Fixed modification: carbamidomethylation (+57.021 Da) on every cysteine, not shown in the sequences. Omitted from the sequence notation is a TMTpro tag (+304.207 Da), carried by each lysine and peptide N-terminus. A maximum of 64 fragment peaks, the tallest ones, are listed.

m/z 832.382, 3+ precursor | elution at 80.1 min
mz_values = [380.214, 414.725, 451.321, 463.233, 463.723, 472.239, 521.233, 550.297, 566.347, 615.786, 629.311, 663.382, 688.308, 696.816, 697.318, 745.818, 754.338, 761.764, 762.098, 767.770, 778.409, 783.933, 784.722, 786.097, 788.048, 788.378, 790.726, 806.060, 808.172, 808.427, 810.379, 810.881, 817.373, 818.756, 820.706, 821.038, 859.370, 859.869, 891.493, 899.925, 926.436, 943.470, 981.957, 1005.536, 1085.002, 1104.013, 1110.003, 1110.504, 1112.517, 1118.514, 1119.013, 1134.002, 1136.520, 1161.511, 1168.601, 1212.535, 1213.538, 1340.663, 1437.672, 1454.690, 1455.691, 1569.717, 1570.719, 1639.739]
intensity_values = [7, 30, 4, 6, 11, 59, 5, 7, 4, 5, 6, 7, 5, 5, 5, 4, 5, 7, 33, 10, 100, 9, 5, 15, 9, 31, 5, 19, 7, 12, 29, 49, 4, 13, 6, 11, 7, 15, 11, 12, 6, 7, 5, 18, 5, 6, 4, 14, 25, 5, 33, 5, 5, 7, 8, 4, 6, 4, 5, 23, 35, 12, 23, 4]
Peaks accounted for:
380.21	y6(2+)
414.73	y7-H3PO4(2+)
472.24	y8-H3PO4(2+)
521.23	y8(2+)
550.30	b2
629.31	y5-NH3
663.38	b3
696.82	y12-H3PO4(2+)
697.32	y12-H3PO4(2+)+i
778.41	b4
810.38	y14-H3PO4(2+)
810.88	y14-H3PO4(2+)+i
859.37	y14(2+)
891.49	b5
943.47	y8-H3PO4
1005.54	b6
1168.60	b7
1437.67	b10-NH3
1454.69	b10
1455.69	b10+i
1569.72	b11
Sequences that fit:
- MNLDLNYGNDDS[+79.9663]LNNSRR [0.95]
Share of listed intensity explained: 50%
Cleavages seen: 9 of 17
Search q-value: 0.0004
From protein: NE-rich protein (PF3D7_0723800, Q8IBL5)
Taxon: Plasmodium falciparum
Residues whose order the peaks leave open: M1-N2, G8-D10, L13-R18

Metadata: Sample origin: Plasmodium falciparum 3D7. Recorded for this sample: strain: 3D7; material: schizonts; treatment: compound 2 for 2 h then washout for 15 min; extract: phosphopeptides (SMOAC TiO2 and Fe-NTA), high pH reversed-phase fraction; tmt mix: PKG-GFP control, pkg T695A and pkg T695E lines (rapamycin treated), 3 biological x 2 technical replicates; fraction: 4. Cleaved with trypsin. The fragmentation method was CID, and the measurements were made on Orbitrap Eclipse.